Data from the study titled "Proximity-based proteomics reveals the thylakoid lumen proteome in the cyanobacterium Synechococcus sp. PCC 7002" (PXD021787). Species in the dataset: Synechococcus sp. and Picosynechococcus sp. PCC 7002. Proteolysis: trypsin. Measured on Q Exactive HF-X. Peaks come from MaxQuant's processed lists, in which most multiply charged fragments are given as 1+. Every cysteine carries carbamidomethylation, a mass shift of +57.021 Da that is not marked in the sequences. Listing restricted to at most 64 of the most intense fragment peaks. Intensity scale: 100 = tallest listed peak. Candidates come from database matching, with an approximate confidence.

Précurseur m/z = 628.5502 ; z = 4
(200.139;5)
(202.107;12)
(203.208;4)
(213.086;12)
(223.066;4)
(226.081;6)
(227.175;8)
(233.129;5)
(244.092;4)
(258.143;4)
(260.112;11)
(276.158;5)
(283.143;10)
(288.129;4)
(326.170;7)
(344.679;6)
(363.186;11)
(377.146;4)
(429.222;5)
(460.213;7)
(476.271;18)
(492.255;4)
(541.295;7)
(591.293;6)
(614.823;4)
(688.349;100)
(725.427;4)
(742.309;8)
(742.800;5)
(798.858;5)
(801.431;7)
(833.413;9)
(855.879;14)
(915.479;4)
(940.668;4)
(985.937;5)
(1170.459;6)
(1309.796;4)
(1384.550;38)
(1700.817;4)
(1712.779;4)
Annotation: 276.158 (y2 +EK), 363.186 (y3 +S), 476.271 (y4 +L), 591.293 (y5 +D), 688.349 (y6 +P), 344.679 (y6 2+), 801.431 (y7 +I), 915.479 (y8 +N), 855.879 (y15 2+), 985.937 (y17 2+ +PY), 227.175 (b2 +II), 541.295 (b5 +ENA), 1384.550 (b12), 258.143 (y2-H2O), 213.086 (PD internal), 226.081 (EN-H2O internal), 244.092 (EN internal), 326.170 (IPD internal)
Match: IIENAPYDSVEDVLNIPDLSEK + a calcium ion in place of two protons (+37.947 Da) (site open)
Match probability: 90%
Source protein: Photosystem II extrinsic protein U (psbU, P74765)
Position in protein: 84-105
Measured neutral mass: 2510.172 Da